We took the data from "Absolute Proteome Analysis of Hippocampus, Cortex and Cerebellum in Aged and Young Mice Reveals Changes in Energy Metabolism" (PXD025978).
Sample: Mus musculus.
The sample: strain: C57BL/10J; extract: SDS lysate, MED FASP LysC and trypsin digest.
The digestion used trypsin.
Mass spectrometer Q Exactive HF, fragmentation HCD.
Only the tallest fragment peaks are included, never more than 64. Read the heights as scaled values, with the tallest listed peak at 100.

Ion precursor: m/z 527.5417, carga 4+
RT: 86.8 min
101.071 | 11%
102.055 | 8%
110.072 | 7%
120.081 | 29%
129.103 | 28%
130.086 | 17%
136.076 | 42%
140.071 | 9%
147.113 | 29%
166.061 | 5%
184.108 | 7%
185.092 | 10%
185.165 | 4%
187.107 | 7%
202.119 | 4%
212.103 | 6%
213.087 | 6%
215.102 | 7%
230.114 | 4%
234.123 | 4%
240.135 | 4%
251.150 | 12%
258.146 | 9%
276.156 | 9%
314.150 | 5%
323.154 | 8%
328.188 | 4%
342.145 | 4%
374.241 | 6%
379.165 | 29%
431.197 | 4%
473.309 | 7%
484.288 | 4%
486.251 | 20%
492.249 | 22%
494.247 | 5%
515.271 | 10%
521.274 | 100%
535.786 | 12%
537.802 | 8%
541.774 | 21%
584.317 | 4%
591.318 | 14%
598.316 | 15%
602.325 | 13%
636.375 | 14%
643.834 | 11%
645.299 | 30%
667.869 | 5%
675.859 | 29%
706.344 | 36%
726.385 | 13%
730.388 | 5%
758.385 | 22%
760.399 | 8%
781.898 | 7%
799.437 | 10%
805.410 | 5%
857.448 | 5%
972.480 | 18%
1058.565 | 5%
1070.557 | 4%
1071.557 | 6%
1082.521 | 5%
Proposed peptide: IHGFSPTRDAILYYVNLK, 0.90
PTMs: none; Elemental formula: C99H151N25O26; Calculated mass: 2106.1262 Da; Intensity explained: 29%; Source protein: Alpha-1B-glycoprotein (A1bg, Q19LI2); Protein positions: 265-282; Precursor neutral mass: 2106.138 Da
Identified fragments:
immonium Y 136.076
y1 147.113
immonium F 120.081
y1-H2O 129.103
b10^2 541.774
y1-NH3 130.086
b11^2 598.316
y5 636.375
b2 251.150
y6 799.437
immonium H 110.072
y4 473.309
y3 374.241